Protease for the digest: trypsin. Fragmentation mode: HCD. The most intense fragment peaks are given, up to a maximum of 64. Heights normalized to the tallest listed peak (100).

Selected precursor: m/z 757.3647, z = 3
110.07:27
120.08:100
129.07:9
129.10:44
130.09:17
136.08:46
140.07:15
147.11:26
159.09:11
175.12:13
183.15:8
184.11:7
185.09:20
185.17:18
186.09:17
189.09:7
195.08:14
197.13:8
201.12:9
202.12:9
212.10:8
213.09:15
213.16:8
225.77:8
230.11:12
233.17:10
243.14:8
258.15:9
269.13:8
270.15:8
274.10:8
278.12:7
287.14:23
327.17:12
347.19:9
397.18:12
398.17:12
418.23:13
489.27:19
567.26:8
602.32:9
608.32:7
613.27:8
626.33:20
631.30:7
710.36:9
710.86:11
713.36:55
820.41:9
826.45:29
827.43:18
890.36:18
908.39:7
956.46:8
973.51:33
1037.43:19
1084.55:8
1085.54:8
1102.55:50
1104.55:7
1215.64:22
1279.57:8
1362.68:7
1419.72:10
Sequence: QTGQSEGYGFIEFISHAAAEK, 0.99
Precursor mass error: +3.1 ppm
Bond coverage: 14 of 20
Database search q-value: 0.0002
Residues whose order the peaks leave open: Q1-T2, Q4-E6, G7-Y8, G9-F10, A19-E20
What each peak is:
110.07: imm(H)
120.08: imm(F)
129.10: y1-H2O
130.09: y1-NH3
136.08: imm(Y)
147.11: y1
186.09: GQ internal
201.12: IS internal
202.12: a2
212.10: b2-H2O
213.09: b2-NH3
230.11: b2
243.14: IE internal
258.15: y2-H2O
269.13: b3-H2O
274.10: SEG internal
278.12: GYG internal
287.14: b3
347.19: y3
397.18: b4-H2O
398.17: b4-NH3
418.23: y4
489.27: y5
608.32: y11^2+
626.33: y6
710.36: y13^2+
710.86: y13^2+ M+1
713.36: y7
820.41: y15^2+
826.45: y8
890.36: b9-H2O
973.51: y9
1037.43: b10-H2O
1084.55: y10-H2O
1102.55: y10
1215.64: y11
1279.57: b12-H2O
1419.72: y13